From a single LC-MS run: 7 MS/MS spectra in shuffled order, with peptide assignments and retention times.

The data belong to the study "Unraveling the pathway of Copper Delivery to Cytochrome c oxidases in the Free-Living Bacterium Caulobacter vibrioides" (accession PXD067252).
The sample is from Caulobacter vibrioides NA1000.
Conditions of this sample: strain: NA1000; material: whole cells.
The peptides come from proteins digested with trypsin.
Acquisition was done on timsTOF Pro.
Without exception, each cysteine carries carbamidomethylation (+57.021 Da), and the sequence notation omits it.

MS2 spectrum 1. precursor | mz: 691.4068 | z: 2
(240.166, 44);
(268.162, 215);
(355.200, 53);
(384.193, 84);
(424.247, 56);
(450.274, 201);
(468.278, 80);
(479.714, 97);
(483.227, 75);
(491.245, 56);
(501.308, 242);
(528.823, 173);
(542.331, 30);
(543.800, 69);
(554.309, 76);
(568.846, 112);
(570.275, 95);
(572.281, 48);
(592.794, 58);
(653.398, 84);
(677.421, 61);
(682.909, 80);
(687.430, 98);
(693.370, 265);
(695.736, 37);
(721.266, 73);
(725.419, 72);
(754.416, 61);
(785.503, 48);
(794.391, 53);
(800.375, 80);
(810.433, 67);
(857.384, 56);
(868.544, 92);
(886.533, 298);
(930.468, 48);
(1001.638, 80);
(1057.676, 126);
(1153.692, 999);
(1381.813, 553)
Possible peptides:
1. DLPGLTVGKPEKK - confident, 99%
Interpreted peaks: [(1153.692, "y11"), (1381.813, "p"), (886.533, "y8"), (501.308, "y4"), (528.823, "y10++"), (568.846, "y11-NH3++"), (554.309, "b11++"), (355.200, "KPE internal"), (785.503, "y7")]
RT (min): 26.6

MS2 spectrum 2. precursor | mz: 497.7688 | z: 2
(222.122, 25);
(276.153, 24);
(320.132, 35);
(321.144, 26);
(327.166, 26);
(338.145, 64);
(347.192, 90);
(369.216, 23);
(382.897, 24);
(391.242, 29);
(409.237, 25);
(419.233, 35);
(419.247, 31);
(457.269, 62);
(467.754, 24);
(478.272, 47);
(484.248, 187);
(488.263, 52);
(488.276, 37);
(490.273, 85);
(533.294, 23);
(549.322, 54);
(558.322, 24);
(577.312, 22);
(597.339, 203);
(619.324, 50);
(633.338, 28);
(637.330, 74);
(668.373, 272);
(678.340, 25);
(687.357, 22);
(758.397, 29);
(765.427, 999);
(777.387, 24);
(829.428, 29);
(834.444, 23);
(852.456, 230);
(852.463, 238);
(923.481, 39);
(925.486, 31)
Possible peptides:
1. AASPALHAEK - confident, 99%
Interpreted peaks: [(765.427, "y7"), (668.373, "y6"), (852.456, "y8"), (597.339, "y5"), (484.248, "y4"), (347.192, "y3"), (490.273, "PALHA internal"), (338.145, "HAE internal"), (923.481, "y9"), (320.132, "HAE-H2O internal"), (327.166, "b4"), (276.153, "y2"), (834.444, "y8-H2O")]
RT (min): 13.9

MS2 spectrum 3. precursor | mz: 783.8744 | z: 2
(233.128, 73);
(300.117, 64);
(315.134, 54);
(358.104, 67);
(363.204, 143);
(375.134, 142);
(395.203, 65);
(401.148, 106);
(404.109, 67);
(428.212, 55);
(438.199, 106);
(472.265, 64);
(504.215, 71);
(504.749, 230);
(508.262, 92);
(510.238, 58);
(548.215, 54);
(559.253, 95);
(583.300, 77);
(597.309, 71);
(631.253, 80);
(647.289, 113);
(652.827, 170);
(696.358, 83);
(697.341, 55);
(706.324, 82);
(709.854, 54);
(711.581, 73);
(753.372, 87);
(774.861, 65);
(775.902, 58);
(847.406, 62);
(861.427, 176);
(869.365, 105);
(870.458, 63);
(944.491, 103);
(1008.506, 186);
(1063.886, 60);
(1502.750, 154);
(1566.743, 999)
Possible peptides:
1. MNEALFTIHM(ox)TSR - confident, 99%
Interpreted peaks: [(1566.743, "p"), (504.749, "y8++"), (1008.506, "y8"), (861.427, "y7"), (652.827, "y11-NH3++"), (363.204, "y3"), (375.134, "b3"), (647.289, "y5"), (944.491, "y8-CH4SO"), (559.253, "b5"), (706.324, "b6"), (583.300, "y5-CH4SO"), (358.104, "b3-NH3"), (774.861, "p-H2O++"), (510.238, "y4"), (428.212, "NEAL internal"), (709.854, "y12-NH3++")]
RT (min): 32.2

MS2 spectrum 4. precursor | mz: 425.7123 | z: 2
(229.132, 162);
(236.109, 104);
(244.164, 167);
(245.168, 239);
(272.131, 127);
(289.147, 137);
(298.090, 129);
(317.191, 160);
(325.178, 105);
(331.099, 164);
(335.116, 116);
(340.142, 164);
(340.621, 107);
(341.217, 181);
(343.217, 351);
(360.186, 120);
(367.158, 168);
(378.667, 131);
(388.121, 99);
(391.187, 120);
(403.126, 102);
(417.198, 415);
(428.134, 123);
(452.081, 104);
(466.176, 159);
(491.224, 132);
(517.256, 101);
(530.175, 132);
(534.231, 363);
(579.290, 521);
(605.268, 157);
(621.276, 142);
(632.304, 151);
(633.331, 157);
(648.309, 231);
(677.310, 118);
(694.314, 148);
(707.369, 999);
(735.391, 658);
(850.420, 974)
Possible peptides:
1. DRFDAAR - fairly confident, 90%
Interpreted peaks: [(850.420, "p"), (735.391, "y6"), (579.290, "y5"), (417.198, "p-NH3++"), (534.231, "b4"), (229.132, "y2-NH3"), (317.191, "y3"), (605.268, "b5"), (272.131, "b2")]
RT (min): 13.8

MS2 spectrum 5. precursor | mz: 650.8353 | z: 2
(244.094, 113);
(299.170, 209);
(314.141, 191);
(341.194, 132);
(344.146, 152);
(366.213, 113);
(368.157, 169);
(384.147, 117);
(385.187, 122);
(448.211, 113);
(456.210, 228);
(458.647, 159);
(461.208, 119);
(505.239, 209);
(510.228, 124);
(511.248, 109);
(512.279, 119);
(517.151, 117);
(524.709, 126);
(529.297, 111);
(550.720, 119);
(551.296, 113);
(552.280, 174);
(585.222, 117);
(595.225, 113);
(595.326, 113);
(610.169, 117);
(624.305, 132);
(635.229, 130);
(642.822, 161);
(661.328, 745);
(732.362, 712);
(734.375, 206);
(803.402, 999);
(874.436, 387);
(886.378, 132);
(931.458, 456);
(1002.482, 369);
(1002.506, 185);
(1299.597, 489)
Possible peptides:
1. AINAGAAAGVSADGR - confident, 99%
Interpreted peaks: [(803.402, "y9"), (661.328, "y7"), (732.362, "y8"), (931.458, "y11"), (874.436, "y10"), (299.170, "b3"), (505.239, "y5"), (1002.506, "y12"), (552.280, "b7-NH3"), (244.094, "ADG internal"), (551.296, "b7-H2O")]
RT (min): 21.8

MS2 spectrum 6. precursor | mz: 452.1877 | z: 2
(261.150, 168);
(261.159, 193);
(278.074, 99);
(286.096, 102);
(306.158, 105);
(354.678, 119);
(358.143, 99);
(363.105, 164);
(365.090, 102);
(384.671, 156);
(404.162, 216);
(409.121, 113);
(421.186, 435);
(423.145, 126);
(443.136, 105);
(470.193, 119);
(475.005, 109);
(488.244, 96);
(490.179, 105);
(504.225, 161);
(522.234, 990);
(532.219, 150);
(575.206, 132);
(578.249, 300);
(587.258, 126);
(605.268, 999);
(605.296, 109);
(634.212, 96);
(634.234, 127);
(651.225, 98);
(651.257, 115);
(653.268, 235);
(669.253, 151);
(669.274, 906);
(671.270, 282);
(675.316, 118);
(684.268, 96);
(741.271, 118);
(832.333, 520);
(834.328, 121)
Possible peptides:
1. AYM(ox)TCNK - confident, 99%
Interpreted peaks: [(605.268, "y5-CH4SO"), (522.234, "y4"), (669.274, "y5"), (832.333, "y6"), (421.186, "y3"), (404.162, "y3-NH3"), (261.159, "y2"), (504.225, "y4-H2O"), (651.257, "y5-H2O"), (409.121, "M(ox)TC internal")]
RT (min): 13.6

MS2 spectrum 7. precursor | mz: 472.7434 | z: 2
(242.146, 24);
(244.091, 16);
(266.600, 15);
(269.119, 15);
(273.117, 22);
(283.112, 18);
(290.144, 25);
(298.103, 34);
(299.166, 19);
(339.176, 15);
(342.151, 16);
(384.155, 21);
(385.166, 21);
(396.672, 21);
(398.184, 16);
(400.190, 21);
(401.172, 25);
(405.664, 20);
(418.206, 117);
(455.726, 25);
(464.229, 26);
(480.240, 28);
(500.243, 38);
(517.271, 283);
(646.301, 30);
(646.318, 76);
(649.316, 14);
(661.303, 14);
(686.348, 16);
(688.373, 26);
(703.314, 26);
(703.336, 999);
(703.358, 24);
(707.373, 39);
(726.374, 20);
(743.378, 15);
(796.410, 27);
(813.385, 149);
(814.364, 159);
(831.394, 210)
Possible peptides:
1. LQGEVQDR - confident, 99%
Interpreted peaks: [(703.336, "y6"), (517.271, "y4"), (831.394, "y7"), (814.364, "y7-NH3"), (813.385, "y7-H2O"), (418.206, "y3"), (646.318, "y5"), (500.243, "y4-NH3"), (464.229, "p-NH3++"), (401.172, "y3-NH3"), (290.144, "y2"), (242.146, "b2"), (273.117, "y2-NH3"), (400.190, "y3-H2O"), (299.166, "b3"), (244.091, "QD internal")]
RT (min): 13.8